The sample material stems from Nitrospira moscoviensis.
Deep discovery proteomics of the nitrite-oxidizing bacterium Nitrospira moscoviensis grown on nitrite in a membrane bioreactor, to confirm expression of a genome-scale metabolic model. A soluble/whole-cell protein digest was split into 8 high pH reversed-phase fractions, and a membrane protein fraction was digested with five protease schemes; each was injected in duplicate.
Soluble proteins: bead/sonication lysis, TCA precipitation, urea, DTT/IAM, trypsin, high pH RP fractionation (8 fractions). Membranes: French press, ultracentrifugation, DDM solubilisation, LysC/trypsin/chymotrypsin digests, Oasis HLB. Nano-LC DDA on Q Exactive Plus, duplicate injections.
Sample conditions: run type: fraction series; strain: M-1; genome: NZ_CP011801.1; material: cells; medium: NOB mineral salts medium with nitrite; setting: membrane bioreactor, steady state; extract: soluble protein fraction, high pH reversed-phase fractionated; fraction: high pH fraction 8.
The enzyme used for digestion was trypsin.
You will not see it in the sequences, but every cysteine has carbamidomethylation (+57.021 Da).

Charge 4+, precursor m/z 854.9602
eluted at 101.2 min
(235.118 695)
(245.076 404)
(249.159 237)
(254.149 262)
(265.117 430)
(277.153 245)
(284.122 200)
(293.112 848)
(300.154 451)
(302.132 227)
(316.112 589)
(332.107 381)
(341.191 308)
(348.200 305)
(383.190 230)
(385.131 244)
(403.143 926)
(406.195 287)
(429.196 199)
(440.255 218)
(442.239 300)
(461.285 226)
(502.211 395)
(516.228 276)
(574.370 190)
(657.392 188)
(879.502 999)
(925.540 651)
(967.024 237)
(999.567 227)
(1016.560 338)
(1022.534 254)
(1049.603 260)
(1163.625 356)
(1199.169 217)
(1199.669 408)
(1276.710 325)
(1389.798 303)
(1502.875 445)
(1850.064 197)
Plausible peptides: {"VSDEAIYEIGEITFPHIIIIFHPQVITHGK": 0.90}
PTMs: none; Formula: C161H246N38O44; Calculated monoisotopic mass: 3415.8180 Da; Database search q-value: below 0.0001; From protein: 2-oxoglutarate:ferredoxin oxidoreductase, gamma subunit (forC, A0A0K2G856); Position in protein: 56-85; Organism: Nitrospira moscoviensis; Observed mass: 3415.812 Da; Order taken from the database: V1-D3, E4-A5, I6-I9, G10-I12, T13-F14, P15-I17, P23-I26, H28-K30
Explained peaks:
- y8, 879.502
- internal-SDEA, 403.143
- y16^2, 925.540
- internal-DEA, 316.112
- internal-EIG, 300.154
- y13, 1502.875
- y21^2 isotope, 1199.669
- b5, 502.211
- internal-SDE, 332.107
- y10, 1163.625
- y9, 1016.560
- y11, 1276.710
- y3, 341.191
- internal-PHI, 348.200
- y12, 1389.798
- y4, 442.239
- internal-IYE, 406.195
- y18^2, 1049.603
- b3, 302.132
- internal-PHII, 461.285
- y8^2, 440.255
- y21^2, 1199.169
- b3-H2O, 284.122
- internal-DEAI, 429.196
- y16, 1850.064
- internal-PHIII, 574.370